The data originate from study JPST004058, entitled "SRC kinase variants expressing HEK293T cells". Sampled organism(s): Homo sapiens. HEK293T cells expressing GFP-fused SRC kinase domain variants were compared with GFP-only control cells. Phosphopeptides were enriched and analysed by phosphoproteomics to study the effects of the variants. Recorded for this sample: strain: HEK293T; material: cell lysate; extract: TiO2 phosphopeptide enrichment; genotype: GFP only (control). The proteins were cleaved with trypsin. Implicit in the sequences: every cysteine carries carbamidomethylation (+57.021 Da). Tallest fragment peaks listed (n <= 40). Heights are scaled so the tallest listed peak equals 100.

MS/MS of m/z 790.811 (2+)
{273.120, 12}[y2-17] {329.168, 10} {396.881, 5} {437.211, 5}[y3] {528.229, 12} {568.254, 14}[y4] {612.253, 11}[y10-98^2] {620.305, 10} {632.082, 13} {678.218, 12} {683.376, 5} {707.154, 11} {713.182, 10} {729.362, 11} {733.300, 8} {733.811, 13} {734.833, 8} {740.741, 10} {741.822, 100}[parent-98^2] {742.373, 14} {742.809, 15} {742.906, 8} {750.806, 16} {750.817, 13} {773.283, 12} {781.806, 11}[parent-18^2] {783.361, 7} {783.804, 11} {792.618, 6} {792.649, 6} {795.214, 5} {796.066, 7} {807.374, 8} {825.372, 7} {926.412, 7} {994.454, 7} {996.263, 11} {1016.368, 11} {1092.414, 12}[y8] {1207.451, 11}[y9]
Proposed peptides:
  KMNDS[Phospho]LEDMFDR (highly likely)
Explained intensity: 36%
Backbone bonds with an ion: 4 of 11
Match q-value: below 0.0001
Protein match: DNA endonuclease RBBP8 (RBBP8, Q99708)
Measured neutral mass: 1579.607 Da
Order not shown by the fragments: K1-N3, S5-D8, F10-R12